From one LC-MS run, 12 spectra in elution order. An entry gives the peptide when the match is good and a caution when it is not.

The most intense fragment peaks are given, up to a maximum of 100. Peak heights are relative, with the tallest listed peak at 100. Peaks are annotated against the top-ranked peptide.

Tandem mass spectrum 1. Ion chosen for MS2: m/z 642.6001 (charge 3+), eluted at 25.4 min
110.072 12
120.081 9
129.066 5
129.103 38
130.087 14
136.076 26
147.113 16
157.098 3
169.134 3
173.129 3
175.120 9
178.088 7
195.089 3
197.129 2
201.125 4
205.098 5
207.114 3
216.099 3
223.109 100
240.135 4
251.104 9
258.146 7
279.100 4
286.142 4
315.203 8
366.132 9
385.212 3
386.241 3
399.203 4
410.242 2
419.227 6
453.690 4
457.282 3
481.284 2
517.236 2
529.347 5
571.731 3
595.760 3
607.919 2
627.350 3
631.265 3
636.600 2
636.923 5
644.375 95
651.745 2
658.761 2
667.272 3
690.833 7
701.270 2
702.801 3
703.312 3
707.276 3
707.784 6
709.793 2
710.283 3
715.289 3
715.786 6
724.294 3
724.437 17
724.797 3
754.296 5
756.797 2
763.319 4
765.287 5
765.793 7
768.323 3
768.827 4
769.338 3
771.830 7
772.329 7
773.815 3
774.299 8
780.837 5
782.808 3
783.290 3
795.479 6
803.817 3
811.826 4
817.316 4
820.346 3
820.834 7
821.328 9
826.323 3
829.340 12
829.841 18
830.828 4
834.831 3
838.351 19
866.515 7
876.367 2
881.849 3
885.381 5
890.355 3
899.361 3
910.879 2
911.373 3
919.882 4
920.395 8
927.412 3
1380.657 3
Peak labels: y(1) +K at 147.11, y(4) +GSQ at 419.23, y(11)++ at 667.27, y(12)++ +N at 724.29, y(13)++ +L at 780.84, y(14)++ +D at 838.35, y(15)++ +Y at 919.88, b(2) +SY at 251.10, b(3) +D at 366.13, b(12)++ at 754.30, b(13)++ +G at 782.81, b(14)++ +S at 826.32, b(15)++ +Q at 890.36, y(1)-H2O at 129.10, y(1)-NH3 at 130.09, y(2)-NH3 at 258.15, y(6)-NH3 at 631.27, y(11)-NH3++ at 658.76, y(12)-H2O++ at 715.29, y(12)-NH3++ at 715.79, y(13)-H2O++ at 771.83, y(13)-NH3++ at 772.33, y(14)-H2O++ at 829.34, y(14)-NH3++ at 829.84, y(15)-H2O++ at 910.88, y(15)-NH3++ at 911.37, b(14)-H2O++ at 817.32, a(2) at 223.11, parent-H2O+++ at 636.60, parent-NH3+++ at 636.92, SQ internal at 216.10, YD internal at 279.10, imm(F) at 120.08, imm(Y) at 136.08, y(12)++ iso1 at 724.80
ID: SYDLNFKEENNDGSQK + a calcium ion in place of two protons (+37.947 Da) (site open)
Confidence: very likely, 90%
Not ruled out: none found

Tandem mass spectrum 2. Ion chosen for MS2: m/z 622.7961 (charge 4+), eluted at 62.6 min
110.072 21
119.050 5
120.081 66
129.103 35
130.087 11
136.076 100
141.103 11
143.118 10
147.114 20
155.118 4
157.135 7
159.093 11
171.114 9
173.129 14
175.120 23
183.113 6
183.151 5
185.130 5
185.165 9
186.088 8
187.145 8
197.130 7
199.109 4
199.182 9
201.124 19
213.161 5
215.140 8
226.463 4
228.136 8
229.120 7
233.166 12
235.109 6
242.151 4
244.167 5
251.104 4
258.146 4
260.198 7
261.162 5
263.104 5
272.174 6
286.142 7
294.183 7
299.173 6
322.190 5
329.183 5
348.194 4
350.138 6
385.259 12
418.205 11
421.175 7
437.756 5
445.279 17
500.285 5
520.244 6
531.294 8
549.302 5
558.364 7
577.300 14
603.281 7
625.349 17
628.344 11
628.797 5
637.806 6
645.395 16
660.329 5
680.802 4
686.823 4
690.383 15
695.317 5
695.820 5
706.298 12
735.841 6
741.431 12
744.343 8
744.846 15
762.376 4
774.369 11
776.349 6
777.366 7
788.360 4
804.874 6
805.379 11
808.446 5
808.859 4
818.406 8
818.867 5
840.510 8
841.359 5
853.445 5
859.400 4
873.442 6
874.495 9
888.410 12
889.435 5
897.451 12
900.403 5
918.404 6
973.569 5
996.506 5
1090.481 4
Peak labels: y(1) +K at 147.11, y(2) +L at 260.20, y(4) +GQ at 445.28, y(5) +I at 558.36, y(6) +S at 645.40, y(9) +DE[+37.9469]Y at 1090.48, y(11)++ +AI at 637.81, y(12)++ +D at 695.32, y(13)++ +V at 744.85, b(5) at 577.30, b(6) +L at 690.38, b(7) +Y at 853.45, y(1)-H2O at 129.10, y(1)-NH3 at 130.09, y(11)-H2O++ at 628.80, y(13)-H2O++ at 735.84, a(5) at 549.30, SIG internal at 258.15, VDA internal at 286.14, IGQ internal at 299.17, GYE internal at 350.14, imm(Y) at 136.08, y(12)++ iso1 at 695.82
ID: KGYEVLYM[+15.9949]VDAIDEYSIGQLK and a calcium ion in place of two protons (+37.947 Da), position not fixed by the fragments
Confidence: very likely, 90%
Not ruled out: none found

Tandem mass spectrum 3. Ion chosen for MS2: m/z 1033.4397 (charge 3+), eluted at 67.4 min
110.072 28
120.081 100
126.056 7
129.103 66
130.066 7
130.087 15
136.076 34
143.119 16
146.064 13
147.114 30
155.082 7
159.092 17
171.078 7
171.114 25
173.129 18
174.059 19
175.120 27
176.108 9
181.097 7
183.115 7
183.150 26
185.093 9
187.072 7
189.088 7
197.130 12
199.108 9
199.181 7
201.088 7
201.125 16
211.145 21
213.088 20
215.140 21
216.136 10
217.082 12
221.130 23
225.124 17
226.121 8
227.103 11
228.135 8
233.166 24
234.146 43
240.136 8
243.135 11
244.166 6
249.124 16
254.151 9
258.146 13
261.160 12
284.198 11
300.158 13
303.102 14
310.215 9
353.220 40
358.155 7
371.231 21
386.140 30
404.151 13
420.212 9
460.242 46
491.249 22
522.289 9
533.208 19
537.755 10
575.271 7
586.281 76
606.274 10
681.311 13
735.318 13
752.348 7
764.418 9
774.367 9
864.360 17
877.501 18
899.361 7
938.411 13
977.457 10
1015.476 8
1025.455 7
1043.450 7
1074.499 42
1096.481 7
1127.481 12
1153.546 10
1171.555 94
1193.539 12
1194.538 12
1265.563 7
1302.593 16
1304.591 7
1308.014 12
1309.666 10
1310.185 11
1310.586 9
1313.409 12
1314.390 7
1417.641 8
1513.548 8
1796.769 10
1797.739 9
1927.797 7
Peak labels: y(1) +K at 147.11, y(2) +S at 234.15, y(4) +GE at 420.21, y(5) +A at 491.25, y(6) +D at 606.27, y(7) +E at 735.32, y(8) +E at 864.36, y(9) +L at 977.46, y(10) +P at 1074.50, y(10)++ at 537.76, y(11) +P at 1171.56, y(11)++ at 586.28, y(12) +M at 1302.59, y(24)++ at 1308.01, b(2) +LG at 171.11, b(3) +L at 284.20, b(4) +S at 371.23, b(18) at 1927.80, y(1)-H2O at 129.10, y(1)-NH3 at 130.09, y(2)-H2O at 216.14, y(11)-H2O at 1153.55, b(4)-H2O at 353.22, a(2) at 143.12, GLS-H2O internal at 240.14, GLS internal at 258.15, PPLEED internal at 681.31
ID: LGLSIDEDEEAAEADTDMPPLEEDAGESK and a sodium ion in place of a proton (+21.982 Da), position not fixed by the fragments
Confidence: very likely, 90%
Not ruled out: none found

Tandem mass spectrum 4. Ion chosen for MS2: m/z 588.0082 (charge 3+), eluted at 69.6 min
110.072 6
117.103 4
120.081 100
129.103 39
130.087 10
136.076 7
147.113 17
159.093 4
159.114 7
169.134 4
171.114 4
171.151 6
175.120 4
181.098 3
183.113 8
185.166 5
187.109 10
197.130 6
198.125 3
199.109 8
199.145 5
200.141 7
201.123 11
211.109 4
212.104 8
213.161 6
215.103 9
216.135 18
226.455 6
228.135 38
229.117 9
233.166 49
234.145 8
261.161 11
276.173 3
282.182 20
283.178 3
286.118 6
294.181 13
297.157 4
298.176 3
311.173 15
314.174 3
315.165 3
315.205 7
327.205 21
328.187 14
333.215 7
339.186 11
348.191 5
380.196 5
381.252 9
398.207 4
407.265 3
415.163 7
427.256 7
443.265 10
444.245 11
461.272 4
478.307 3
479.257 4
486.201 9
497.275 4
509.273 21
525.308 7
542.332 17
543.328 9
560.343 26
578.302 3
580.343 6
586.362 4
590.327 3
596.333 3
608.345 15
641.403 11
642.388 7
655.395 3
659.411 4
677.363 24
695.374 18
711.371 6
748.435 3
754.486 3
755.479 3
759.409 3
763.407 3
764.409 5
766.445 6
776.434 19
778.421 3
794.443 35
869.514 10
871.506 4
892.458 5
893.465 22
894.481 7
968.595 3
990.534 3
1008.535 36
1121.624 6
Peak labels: nothing assigned
ID: unassigned

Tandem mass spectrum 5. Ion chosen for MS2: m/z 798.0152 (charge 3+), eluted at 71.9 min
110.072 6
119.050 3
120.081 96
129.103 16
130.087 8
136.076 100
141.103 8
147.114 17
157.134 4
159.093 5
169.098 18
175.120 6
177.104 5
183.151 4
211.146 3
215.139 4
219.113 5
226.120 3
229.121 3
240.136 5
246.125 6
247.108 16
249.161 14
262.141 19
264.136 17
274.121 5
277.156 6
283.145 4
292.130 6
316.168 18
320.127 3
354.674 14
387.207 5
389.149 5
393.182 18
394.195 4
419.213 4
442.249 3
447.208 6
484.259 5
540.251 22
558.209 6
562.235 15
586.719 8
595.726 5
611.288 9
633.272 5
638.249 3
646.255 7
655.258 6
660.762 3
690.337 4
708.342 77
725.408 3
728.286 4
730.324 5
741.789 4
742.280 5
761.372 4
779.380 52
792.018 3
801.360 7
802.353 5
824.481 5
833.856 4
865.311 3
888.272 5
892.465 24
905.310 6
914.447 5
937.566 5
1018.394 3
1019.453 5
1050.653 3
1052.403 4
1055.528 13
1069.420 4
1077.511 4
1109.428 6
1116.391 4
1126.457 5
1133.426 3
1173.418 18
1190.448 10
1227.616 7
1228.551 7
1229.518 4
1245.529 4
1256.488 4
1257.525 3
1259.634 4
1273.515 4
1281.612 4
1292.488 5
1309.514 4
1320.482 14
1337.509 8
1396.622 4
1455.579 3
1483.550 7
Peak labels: y(1) +K at 147.11, y(2) +D at 262.14, y(3) +M at 393.18, y(4) +F at 540.25, y(5) +A at 611.29, y(6) +P at 708.34, y(6)++ at 354.67, y(7) +A at 779.38, y(8) +I at 892.47, y(9) +Y at 1055.53, b(2) +QY at 292.13, b(7) at 905.31, b(8) +L at 1018.39, b(9) +D at 1133.43, b(10) +G at 1190.45, b(11) +F at 1337.51, y(1)-H2O at 129.10, y(1)-NH3 at 130.09, y(6)-H2O at 690.34, y(7)-H2O at 761.37, b(2)-H2O at 274.12, b(3)-NH3 at 389.15, b(9)-CH4SO at 1069.42, b(9)-NH3 at 1116.39, b(10)-NH3 at 1173.42, b(11)-CH4SO at 1273.52, b(11)-NH3 at 1320.48, b(12)-NH3 at 1483.55, a(2) at 264.14, a(11) at 1309.51, parent-H2O+++ at 792.02, AP-CO internal at 141.10, AP internal at 169.10, TL internal at 215.14, AF internal at 219.11, LD internal at 229.12, APA internal at 240.14, YI-CO internal at 249.16, YI internal at 277.16, PAF internal at 316.17, DGF internal at 320.13, APAF internal at 387.21, PAFM internal at 447.21, PAFMD internal at 562.24, imm(F) at 120.08, imm(Y) at 136.08
ID: QYNM[+15.9949]DNTLDGFYIAPAFMDK + a sodium ion in place of a proton (+21.982 Da) (site open)
Confidence: very likely, 90%
Not ruled out: none found

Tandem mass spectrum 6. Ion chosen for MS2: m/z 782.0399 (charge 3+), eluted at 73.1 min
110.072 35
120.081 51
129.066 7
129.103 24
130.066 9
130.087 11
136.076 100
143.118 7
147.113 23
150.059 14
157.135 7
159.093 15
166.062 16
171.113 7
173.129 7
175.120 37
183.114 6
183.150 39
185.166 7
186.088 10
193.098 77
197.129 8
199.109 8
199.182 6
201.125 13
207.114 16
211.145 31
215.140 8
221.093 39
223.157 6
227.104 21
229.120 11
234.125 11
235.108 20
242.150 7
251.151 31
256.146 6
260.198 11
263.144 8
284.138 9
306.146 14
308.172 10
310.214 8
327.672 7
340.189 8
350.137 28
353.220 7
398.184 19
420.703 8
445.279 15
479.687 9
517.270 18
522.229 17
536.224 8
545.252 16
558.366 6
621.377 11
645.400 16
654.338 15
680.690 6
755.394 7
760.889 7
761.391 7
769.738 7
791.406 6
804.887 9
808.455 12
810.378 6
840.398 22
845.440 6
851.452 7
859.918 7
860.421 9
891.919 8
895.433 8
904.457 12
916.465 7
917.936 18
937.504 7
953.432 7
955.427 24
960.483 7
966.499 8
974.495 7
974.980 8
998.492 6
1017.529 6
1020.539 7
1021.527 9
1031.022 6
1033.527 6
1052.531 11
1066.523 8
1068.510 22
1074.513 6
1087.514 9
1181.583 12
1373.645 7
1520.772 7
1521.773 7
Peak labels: y(1) +K at 147.11, y(2) +L at 260.20, y(4) +GQ at 445.28, y(5) +I at 558.37, y(6) +S at 645.40, y(7) +Y at 808.46, y(8) +E at 937.50, y(9) +D[+21.9819] at 1074.51, y(15)++ at 891.92, b(2) +GY at 221.09, b(3) +E at 350.14, y(1)-H2O at 129.10, y(1)-NH3 at 130.09, y(15)-CH4SO++ at 859.92, a(2) at 193.10, imm(Y) at 136.08, y(15)-CH4SO++ iso1 at 860.42
ID: GYEVLYM[+15.9949]VDAIDEYSIGQLK and a sodium ion in place of a proton (+21.982 Da), position not fixed by the fragments
Confidence: very likely, 90%
Not ruled out: none found

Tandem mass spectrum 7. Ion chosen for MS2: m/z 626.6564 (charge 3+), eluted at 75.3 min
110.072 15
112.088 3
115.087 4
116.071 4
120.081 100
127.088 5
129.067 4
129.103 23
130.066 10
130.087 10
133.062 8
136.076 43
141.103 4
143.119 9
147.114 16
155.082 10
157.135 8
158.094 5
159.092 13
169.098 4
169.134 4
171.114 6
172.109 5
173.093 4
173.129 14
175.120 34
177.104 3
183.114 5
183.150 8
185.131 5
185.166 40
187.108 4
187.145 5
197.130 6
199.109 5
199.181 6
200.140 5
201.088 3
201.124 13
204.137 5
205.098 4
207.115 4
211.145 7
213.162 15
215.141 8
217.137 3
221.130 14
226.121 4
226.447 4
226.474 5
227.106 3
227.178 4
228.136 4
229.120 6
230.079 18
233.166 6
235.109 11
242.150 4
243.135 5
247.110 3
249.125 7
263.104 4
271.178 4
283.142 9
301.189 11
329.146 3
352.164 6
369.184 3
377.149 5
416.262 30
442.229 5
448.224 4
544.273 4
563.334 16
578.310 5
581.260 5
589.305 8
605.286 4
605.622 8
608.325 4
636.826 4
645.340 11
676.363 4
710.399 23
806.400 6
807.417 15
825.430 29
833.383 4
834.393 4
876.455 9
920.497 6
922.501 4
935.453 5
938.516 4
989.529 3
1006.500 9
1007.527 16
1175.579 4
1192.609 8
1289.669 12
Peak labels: y(1) +R at 175.12, y(4) +GAL at 416.26, y(5) +F at 563.33, y(6) +F at 710.40, y(7) +D at 825.43, y(8) +I at 938.52, y(9) +S[-18.0106] at 1007.53, y(11) +GQ at 1192.61, y(12) +P at 1289.67, y(12)++ at 645.34, b(2) +IV at 213.16, b(4) +DN at 442.23, b(5) +F at 589.31, y(1)-NH3 at 158.09, y(2)-NH3 at 271.18, y(7)-H2O at 807.42, y(8)-H2O at 920.50, y(9)-H2O at 989.53, y(11)-NH3 at 1175.58, y(12)-NH3++ at 636.83, a(2) at 185.17, PG-CO internal at 127.09, GA internal at 129.07, PG internal at 155.08, AL-CO internal at 157.14, FG-CO internal at 177.10, S[-18.0106]I internal at 183.11, AL internal at 185.13, ID-CO internal at 201.12, FG internal at 205.10, ID internal at 229.12, DN internal at 230.08, DF-CO internal at 235.11, GAL internal at 242.15, DF internal at 263.10, PGQ internal at 283.14, VDN internal at 329.15, PGQS[-18.0106] internal at 352.16, DNF internal at 377.15, imm(R-NH3) at 112.09, imm(F) at 120.08
ID: IVDNFPGQS[-18.0106]IDFFGALR
Confidence: likely, 80%
Not ruled out: IVDNFPGQSID[-18.0106]FFGALR (long shot, 5%)

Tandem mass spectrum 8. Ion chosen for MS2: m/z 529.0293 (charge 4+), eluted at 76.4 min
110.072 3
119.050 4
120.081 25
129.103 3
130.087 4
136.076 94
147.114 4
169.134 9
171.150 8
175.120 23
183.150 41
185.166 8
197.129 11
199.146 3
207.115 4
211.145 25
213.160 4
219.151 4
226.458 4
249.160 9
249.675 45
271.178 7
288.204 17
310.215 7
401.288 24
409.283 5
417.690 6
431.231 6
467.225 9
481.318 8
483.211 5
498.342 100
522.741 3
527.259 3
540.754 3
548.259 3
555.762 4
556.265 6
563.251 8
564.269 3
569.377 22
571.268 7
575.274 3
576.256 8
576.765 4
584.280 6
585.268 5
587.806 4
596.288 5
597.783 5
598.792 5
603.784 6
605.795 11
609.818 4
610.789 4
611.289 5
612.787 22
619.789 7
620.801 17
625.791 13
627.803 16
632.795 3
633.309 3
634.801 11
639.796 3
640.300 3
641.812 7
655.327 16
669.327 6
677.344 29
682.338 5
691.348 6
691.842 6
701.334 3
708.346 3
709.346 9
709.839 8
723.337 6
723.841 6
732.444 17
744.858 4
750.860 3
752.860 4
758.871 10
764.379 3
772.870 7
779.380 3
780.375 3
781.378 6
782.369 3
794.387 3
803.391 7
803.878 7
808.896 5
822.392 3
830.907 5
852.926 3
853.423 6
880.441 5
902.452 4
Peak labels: y(1) +R at 175.12, y(2) +I at 288.20, y(3) +L at 401.29, y(4) +P at 498.34, y(4)++ at 249.68, y(5) +A at 569.38, y(6) +Y at 732.44, y(13)++ at 752.86, y(14)++ +T at 803.39, y(15)++ +V at 852.93, y(16)++ +V at 902.45, b(2) +VP at 197.13, b(3) +I at 310.22, b(4) +V at 409.28, y(2)-NH3 at 271.18, y(4)-NH3 at 481.32, y(14)-H2O++ at 794.39, a(2) at 169.13, VV-CO internal at 171.15, PI-CO internal at 183.15, IV-CO internal at 185.17, VV internal at 199.15, PI internal at 211.15, IV internal at 213.16, imm(F) at 120.08, imm(Y) at 136.08
ID: VPIVVTGNDFSTLYAPLIR with a calcium ion in place of two protons (+37.947 Da); the site is not settled
Confidence: very likely, 90%
Not ruled out: none found

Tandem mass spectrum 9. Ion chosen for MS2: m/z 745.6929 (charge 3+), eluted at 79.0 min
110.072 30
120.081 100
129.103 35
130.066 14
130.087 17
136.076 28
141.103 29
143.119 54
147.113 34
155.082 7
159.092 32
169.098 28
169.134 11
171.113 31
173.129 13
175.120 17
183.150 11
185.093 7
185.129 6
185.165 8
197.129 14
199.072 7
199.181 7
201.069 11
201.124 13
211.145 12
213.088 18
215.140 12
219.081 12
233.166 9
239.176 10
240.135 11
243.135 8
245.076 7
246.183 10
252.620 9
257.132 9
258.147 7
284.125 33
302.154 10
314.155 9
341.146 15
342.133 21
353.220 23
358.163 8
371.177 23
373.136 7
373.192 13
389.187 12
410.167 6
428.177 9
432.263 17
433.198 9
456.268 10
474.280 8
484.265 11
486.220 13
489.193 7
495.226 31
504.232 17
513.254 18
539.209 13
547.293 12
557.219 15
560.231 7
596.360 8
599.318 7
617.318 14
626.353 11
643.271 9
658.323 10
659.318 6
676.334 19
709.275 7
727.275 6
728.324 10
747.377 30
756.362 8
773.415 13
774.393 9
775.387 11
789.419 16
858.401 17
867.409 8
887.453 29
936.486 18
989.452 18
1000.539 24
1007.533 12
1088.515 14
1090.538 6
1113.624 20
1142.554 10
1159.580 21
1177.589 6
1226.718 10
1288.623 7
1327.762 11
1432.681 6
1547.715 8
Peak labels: y(1) +K at 147.11, y(2) +V at 246.18, y(3) +W at 432.26, y(4) +D at 547.29, y(5) +E at 676.33, y(6) +I at 789.42, y(7) +F at 936.49, y(8) +A at 1007.53, y(10) +ST[-18.0106] at 1177.59, y(16)++ at 867.41, b(2) +GL at 171.11, b(3) +M at 302.15, b(4) +S at 389.19, y(1)-H2O at 129.10, y(1)-NH3 at 130.09, y(5)-H2O at 658.32, y(10)-H2O at 1159.58, y(11)-H2O at 1288.62, y(13)-H2O at 1432.68, y(14)-H2O at 1547.72, y(16)-H2O++ at 858.40, b(4)-H2O at 371.18, b(5)-H2O at 484.27, a(2) at 143.12, PAD internal at 284.13, PADG internal at 341.15, IED internal at 358.16, PADGS internal at 428.18, PADGSE internal at 557.22, imm(F) at 120.08, imm(W) at 159.09
ID: GLMSLPADGSEST[-18.0106]AFIEDWVK
Confidence: toss-up, 50%
Not ruled out: GLMSLPADGSES[-18.0106]TAFIEDWVK (long shot, 35%)

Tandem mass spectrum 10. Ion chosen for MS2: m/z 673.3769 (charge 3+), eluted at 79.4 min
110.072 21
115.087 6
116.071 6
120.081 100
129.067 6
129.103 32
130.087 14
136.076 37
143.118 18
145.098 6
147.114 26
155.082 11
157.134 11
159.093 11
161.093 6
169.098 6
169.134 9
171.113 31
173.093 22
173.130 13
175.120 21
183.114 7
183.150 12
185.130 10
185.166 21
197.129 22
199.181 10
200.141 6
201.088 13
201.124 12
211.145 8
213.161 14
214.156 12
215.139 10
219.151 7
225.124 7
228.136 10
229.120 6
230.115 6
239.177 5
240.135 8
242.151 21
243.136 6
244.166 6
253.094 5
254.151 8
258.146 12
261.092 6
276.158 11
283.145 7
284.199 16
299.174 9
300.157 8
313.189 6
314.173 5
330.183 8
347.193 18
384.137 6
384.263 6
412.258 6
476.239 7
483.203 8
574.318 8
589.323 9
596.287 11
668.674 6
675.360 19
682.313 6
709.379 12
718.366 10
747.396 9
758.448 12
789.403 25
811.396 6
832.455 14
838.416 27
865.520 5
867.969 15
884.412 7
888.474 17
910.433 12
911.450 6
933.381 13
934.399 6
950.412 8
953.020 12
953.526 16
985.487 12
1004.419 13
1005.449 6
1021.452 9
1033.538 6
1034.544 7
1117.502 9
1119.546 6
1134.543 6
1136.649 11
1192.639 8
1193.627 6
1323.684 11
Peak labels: nothing assigned
ID: not identified

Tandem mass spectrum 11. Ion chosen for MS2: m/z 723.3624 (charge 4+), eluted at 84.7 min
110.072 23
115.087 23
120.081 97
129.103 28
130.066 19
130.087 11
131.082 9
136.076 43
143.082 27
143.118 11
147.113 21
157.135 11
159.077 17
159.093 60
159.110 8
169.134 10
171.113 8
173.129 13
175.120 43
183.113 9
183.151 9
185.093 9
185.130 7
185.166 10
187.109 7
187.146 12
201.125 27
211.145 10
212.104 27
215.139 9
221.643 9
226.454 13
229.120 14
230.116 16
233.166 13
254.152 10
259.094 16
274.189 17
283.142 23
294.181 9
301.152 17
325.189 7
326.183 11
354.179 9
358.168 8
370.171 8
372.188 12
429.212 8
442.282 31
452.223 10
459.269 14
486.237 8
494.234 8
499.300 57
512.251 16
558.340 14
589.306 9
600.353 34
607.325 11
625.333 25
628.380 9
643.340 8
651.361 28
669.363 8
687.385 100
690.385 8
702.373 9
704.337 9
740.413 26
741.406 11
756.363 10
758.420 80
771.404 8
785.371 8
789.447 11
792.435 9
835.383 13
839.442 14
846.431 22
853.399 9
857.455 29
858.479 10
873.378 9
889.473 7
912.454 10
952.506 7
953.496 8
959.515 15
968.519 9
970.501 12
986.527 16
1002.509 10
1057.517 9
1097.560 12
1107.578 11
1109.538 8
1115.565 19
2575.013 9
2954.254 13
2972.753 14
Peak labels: y(1) +R at 175.12, y(4) +PGI at 442.28, y(4)++ at 221.64, y(5) +G at 499.30, y(6) +T at 600.35, y(7) +S at 687.39, y(8) +A at 758.42, y(10) +EV at 986.53, y(11) +E at 1115.57, b(2) +AA at 143.08, b(3) +S at 230.12, b(4) +A at 301.15, b(5) +A at 372.19, b(6) +G at 429.21, b(7) +T[-18.0106] at 512.25, b(8) +I at 625.33, b(9) +M at 756.36, b(11) +TL at 970.50, b(12) +S at 1057.52, y(7)-H2O at 669.36, y(8)-H2O at 740.41, y(10)-H2O at 968.52, y(11)-H2O at 1097.56, b(3)-H2O at 212.10, b(4)-H2O at 283.14, b(5)-H2O at 354.18, b(7)-H2O at 494.23, b(8)-H2O at 607.33, b(11)-H2O at 952.51, a(2) at 115.09, AS-CO internal at 131.08, VA-CO internal at 143.12, AS internal at 159.08, VA internal at 171.11, LS-CO internal at 173.13, LS-H2O internal at 183.11, SV internal at 187.11, TL-CO internal at 187.15, LS internal at 201.13, TL internal at 215.14, VE internal at 229.12, GT[-18.0106]I internal at 254.15, EE internal at 259.09, AGT[-18.0106]I internal at 325.19, IMTL internal at 459.27, imm(W) at 159.09
ID: AASAAGT[-18.0106]IMTLSSWATSSVEEVASTGPGIR
Confidence: likely, 80%
Not ruled out: none found

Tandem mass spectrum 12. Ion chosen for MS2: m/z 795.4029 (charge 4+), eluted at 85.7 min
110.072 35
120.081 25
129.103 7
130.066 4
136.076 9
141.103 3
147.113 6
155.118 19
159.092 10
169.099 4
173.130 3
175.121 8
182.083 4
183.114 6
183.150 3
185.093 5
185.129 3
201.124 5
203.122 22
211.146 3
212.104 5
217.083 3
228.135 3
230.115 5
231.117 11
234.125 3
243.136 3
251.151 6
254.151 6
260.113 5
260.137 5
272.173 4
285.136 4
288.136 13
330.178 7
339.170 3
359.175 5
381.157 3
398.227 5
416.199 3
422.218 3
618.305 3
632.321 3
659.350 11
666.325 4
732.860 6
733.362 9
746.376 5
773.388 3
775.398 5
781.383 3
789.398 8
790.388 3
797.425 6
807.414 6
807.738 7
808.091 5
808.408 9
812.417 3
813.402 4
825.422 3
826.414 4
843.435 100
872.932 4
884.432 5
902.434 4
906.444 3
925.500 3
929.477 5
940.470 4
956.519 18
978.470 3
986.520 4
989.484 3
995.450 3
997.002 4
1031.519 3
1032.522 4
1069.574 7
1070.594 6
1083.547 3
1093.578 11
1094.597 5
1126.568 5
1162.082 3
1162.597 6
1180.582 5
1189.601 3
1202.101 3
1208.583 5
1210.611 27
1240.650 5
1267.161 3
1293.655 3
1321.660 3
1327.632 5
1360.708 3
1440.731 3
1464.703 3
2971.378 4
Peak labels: nothing assigned
ID: no confident match

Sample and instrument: Peptides were generated by digestion with trypsin. Peptides were fragmented with HCD.